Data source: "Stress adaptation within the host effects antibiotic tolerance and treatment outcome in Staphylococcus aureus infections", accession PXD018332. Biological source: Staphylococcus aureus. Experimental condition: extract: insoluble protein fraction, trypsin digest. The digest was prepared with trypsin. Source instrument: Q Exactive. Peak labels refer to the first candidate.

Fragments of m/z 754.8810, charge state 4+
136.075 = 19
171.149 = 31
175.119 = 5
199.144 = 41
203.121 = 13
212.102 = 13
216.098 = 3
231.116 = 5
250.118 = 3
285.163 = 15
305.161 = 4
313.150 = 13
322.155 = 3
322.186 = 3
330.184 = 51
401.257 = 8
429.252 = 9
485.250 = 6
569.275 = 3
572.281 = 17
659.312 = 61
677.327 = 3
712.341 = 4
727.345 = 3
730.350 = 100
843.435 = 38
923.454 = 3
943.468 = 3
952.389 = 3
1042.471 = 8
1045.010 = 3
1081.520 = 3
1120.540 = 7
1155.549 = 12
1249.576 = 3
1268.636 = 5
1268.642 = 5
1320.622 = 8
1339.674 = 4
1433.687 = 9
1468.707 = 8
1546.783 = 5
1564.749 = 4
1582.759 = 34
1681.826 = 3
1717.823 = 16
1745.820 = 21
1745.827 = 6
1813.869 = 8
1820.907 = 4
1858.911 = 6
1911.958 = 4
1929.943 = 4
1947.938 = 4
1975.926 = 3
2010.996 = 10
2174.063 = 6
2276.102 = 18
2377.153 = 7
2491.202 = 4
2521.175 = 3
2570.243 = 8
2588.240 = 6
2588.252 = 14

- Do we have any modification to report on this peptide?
  None to report.

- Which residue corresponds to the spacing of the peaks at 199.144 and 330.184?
  The two peaks differ by 131.040; this matches methionine (M), residue mass 131.040.

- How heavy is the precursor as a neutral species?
  M = (m/z − 1.00728) × 4 = 3015.495 Da.

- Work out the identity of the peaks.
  [(136.075, "Y immonium"), (171.149, "a2"), (175.119, "y1"), (199.144, "b2"), (203.121, "int(VM-CO)"), (212.102, "int(PN)"), (216.098, "int(NT)"), (231.116, "int(VM)"), (305.161, "y2-NH3"), (313.150, "int(PNT)"), (322.186, "y2"), (330.184, "b3"), (401.257, "a4"), (429.252, "b4"), (485.250, "y3"), (572.281, "y4"), (659.312, "y5"), (712.341, "y6-H2O"), (727.345, "b13-NH3²⁺"), (730.350, "y6"), (843.435, "y7"), (1081.520, "y18-NH3²⁺"), (1120.540, "y9"), (1249.576, "y10"), (1320.622, "y11"), (1546.783, "y13"), (1820.907, "y15"), (2010.996, "b18"), (2174.063, "b19"), (2276.102, "y19"), (2377.153, "y20"), (2491.202, "y21"), (2570.243, "y22-H2O"), (2588.252, "y22")]

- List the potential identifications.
  VVMVPNTPTEQHHIIAENYLASSYFR
Estimated probability: 99%
Not ruled out: none found

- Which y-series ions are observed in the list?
  y1, y2, y3, y4, y5, y6, y7, y9, y10, y11, y13, y15, y19, y20, y21 and y22.